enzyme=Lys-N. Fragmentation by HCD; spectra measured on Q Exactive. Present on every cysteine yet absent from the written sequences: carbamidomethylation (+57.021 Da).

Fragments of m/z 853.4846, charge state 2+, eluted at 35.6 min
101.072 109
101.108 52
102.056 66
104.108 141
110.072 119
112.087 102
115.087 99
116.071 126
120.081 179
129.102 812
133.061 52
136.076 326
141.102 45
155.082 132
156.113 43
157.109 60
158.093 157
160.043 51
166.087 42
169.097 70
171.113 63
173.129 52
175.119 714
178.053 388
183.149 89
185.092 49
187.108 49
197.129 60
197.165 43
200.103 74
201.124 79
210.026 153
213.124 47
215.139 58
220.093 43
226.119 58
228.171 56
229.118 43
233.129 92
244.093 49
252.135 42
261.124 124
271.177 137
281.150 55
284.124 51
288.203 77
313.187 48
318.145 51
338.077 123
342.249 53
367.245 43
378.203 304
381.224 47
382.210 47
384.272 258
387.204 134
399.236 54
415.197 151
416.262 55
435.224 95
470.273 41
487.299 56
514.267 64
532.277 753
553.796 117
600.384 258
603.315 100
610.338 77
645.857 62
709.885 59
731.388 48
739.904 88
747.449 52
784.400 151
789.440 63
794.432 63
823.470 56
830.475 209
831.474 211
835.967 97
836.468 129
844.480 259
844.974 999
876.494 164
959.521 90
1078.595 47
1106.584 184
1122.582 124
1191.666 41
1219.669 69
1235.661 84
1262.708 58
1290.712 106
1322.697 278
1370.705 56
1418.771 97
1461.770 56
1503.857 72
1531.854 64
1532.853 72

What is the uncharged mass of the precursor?
Subtract 1.00728 from the m/z and multiply the result by 2: 1704.955 Da.

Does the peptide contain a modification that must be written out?
Negative.

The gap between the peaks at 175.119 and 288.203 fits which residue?
The difference is 113.084, which corresponds to leucine or isoleucine (L/I), residue mass 113.084.

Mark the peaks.
101.072 (Q immonium); 101.108 (a1); 102.056 (E immonium); 112.087 (R-NH3 immonium); 136.076 (Y immonium); 157.109 (y1-H2O); 158.093 (y1-NH3); 173.129 (int(SL-CO)); 175.119 (y1); 200.103 (int(AQ)); 201.124 (int(SL)); 228.171 (b2); 271.177 (y2-NH3); 288.203 (y2); 313.187 (int(LAQ)); 367.245 (b3-NH3); 384.272 (b3); 399.236 (y3-NH3); 416.262 (y3); 470.273 (y4-NH3); 487.299 (y4); 553.796 (b9++); 600.384 (y5); 610.338 (b10++); 645.857 (b11++); 709.885 (b12++); 731.388 (y12-NH3++); 739.904 (y12++); 747.449 (b6); 789.440 (y13++); 830.475 (y7); 831.474 (y7 13C); 844.480 (p-H2O++); 844.974 (p-NH3++); 876.494 (b7); 959.521 (y8); 1078.595 (a9); 1106.584 (b9); 1122.582 (y9); 1219.669 (b10); 1235.661 (y10); 1262.708 (a11); 1290.712 (b11); 1322.697 (y11); 1418.771 (b12); 1461.770 (y12-NH3); 1503.857 (a13); 1531.854 (b13); 1532.853 (b13 13C)

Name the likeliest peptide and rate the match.
* KVRSLYETELAQLR (99%)

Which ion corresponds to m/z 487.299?
m/z 487.299, ion y4, the last 4 residues (AQLR), charge 1+.

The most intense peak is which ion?
m/z 844.974 corresponds to p-NH3++, i.e. the whole peptide after loss of ammonia.

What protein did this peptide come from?
IF rod domain-containing protein (BOX15_Mlig002432g2, A0A267DRI3), residues 152 to 165 (shared; other genes: 3).

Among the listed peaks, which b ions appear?
b2, b3, b6, b7, b9, b10, b11, b12 and b13.